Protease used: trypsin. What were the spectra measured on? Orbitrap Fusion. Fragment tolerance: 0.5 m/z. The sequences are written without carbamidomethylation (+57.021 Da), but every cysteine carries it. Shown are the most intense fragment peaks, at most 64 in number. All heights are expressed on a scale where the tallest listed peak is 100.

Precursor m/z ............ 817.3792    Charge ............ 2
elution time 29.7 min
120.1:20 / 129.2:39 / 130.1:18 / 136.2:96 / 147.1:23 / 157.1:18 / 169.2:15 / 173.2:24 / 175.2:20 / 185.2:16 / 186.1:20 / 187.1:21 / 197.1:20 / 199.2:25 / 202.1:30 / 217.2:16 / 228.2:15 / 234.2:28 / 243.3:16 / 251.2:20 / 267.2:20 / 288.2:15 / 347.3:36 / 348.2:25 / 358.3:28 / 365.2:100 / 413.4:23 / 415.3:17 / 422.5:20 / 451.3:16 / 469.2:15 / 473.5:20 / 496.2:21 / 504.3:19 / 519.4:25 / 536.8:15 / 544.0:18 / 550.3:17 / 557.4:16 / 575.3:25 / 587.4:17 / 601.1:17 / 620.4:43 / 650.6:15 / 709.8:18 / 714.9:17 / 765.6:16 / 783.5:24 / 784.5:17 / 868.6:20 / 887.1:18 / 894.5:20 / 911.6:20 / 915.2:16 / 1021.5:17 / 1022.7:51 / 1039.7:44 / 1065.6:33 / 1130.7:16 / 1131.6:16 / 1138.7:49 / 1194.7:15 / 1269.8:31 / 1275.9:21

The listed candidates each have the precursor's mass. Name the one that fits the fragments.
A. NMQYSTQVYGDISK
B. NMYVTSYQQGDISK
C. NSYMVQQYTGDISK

The answer is NSYMVQQYTGDISK, option C. Matching b and y ions: 5 for A, 5 for B and 13 for C.

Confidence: 99%
Assigned peaks:
- b3, 365.2
- imm(Y), 136.2
- y10, 1138.7
- y9, 1039.7
- y6, 620.4
- y1-H2O, 129.2
- y3, 347.3
- y11, 1269.8
- b2, 202.1
- y2, 234.2
- y5, 519.4
- y7, 783.5
- y1, 147.1
- b4, 496.2
- y8-NH3, 894.5
- y8, 911.6
- y2-NH3, 217.2
- b2-NH3, 185.2